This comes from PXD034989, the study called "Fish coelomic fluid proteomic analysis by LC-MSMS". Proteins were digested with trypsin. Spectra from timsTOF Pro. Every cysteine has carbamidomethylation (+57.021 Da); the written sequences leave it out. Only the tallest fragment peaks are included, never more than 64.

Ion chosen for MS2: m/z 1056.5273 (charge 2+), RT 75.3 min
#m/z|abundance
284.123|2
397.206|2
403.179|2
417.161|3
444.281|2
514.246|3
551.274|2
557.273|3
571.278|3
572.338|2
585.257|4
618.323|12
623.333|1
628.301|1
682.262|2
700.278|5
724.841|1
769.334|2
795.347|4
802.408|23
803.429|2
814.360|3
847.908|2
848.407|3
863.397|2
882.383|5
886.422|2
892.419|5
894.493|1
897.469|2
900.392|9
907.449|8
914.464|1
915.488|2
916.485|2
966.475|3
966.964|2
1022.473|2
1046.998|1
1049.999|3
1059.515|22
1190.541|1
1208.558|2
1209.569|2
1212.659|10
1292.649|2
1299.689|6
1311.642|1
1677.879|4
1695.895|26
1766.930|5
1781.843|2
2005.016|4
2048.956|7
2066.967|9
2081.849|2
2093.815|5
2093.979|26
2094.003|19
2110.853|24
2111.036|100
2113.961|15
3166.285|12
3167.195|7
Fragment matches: 618.323 [y5] | 802.408 [y7 +PS] | 915.488 [y8 +L] | 1212.659 [y11 +PIS] | 1299.689 [y12 +S] | 1695.895 [y16] | 1766.930 [y17 +A] | 417.161 [b4] | 700.278 [b7 +PAD] | 900.392 [b9 +LS] | 1677.879 [y16-H2O] | 682.262 [b7-H2O] | 795.347 [b8-H2O] | 882.383 [b9-H2O] | 284.123 [PAD internal] | 397.206 [PADL internal] | 916.485 [y8 M+1]
Suggested sequence: EDTAPADLSPISLPSPPNYK [0.90]
Modifications: none | Elemental formula: C94H146N22O33 | Theoretical neutral mass: 2111.0423 Da | Precursor error: -1.0 ppm | Intensity explained: 26% | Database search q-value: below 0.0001 | Observed mass: 2111.040 Da